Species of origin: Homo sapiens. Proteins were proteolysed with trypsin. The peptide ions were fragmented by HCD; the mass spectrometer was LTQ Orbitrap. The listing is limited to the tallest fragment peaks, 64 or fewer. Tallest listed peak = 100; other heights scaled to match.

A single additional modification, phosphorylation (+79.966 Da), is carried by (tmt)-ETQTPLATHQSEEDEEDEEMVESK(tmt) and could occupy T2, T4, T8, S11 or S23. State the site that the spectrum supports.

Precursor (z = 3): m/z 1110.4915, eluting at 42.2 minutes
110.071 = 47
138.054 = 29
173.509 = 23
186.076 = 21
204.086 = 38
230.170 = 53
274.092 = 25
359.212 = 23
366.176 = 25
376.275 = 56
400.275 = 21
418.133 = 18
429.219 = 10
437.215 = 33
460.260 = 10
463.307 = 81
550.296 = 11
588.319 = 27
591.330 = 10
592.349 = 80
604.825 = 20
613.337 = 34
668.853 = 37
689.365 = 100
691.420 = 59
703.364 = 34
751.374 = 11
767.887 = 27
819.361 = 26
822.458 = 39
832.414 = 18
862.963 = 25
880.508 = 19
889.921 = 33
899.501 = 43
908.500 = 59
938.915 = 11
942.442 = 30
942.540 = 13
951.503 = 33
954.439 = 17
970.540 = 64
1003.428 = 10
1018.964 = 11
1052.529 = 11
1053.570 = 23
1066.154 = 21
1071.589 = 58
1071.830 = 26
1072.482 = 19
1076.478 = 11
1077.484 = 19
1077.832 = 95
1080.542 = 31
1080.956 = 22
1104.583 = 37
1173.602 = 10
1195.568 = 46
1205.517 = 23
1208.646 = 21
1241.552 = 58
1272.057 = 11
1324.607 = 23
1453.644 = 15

Modified at S11: (tmt)-ETQTPLATHQS(ph)EEDEEDEEMVESK(tmt). When tested against b10++ at 668.853, b8+ at 1071.589 and b9+ at 1208.646, the placement at S11 holds and the placement at T8 does not. Supporting ion data: b4+ at 689.365, b7+ at 970.540 and b8+ at 1071.589. Fit: S11, not T4. Checked against b4+ at 689.365, b7+ at 970.540 and b8+ at 1071.589: S11 fits, no fit for T2.

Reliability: 99%
Peaks accounted for: 110.071 -> imm(H), 230.170 -> cleaved tag, 359.212 -> b1+, 376.275 -> y1+, 460.260 -> b2+, 463.307 -> y2+, 588.319 -> b3+, 592.349 -> y3+, 604.825 -> b9++, 668.853 -> b10++, 689.365 -> b4+, 691.420 -> y4+, 703.364 -> b11-H3PO4++, 767.887 -> b12-H3PO4++, 822.458 -> y5+, 832.414 -> b13-H3PO4++, 889.921 -> b14-H3PO4++, 899.501 -> b6+, 938.915 -> b14++, 942.540 -> a7+, 951.503 -> y6+, 954.439 -> b15-H3PO4++, 970.540 -> b7+, 1003.428 -> b15++, 1018.964 -> b16-H3PO4++, 1053.570 -> b8-H2O+, 1071.589 -> b8+, 1076.478 -> b17-H3PO4++, 1077.832 -> p-H3PO4+++, 1080.542 -> y7+, 1080.956 -> y16-H3PO4++, 1195.568 -> y8+, 1205.517 -> b19-H3PO4++, 1208.646 -> b9+, 1272.057 -> y20-H3PO4++, 1324.607 -> y9+, 1453.644 -> y10+